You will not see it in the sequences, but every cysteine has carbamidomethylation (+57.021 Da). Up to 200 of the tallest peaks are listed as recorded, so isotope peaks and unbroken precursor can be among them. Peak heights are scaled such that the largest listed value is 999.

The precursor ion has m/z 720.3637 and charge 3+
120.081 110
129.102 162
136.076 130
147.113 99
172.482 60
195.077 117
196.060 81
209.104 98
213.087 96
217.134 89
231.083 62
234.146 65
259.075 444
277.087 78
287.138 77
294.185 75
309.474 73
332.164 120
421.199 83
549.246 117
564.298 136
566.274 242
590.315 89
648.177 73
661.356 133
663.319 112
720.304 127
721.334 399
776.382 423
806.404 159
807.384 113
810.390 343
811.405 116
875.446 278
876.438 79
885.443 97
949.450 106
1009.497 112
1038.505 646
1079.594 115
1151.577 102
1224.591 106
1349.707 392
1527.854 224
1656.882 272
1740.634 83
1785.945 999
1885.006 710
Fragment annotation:
120.081 F immonium
129.102 y1-H2O
136.076 Y immonium
147.113 y1
209.104 b2
332.164 b6²⁺
549.246 b5-NH3
566.274 b5
590.315 y5
661.356 y6
663.319 b6
776.382 y7
810.390 b7
875.446 y8
1038.505 y9
1151.577 y10
1349.707 y12
Suggested sequence: HAGK(carb)EPFPTIYVDAKEEGK
Match probability: 50%
Lower-ranked matches: (carb)-HAGKEPFPTIYVDAKEEGK, probability 35%
Precursor neutral mass: 2158.069 Da

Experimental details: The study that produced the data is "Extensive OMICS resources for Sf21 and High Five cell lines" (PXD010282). Organisms in this study: Spodoptera frugiperda and Trichoplusia ni. Recorded for this sample: strain: High Five; material: cells; extract: tryptic peptides, high pH reversed-phase prefractionated; method: MaxQuant Andromeda peak list, HCD FTMS. The digestion used trypsin. The peak lists were processed by MaxQuant, which moves fragments of known charge to their 1+ m/z.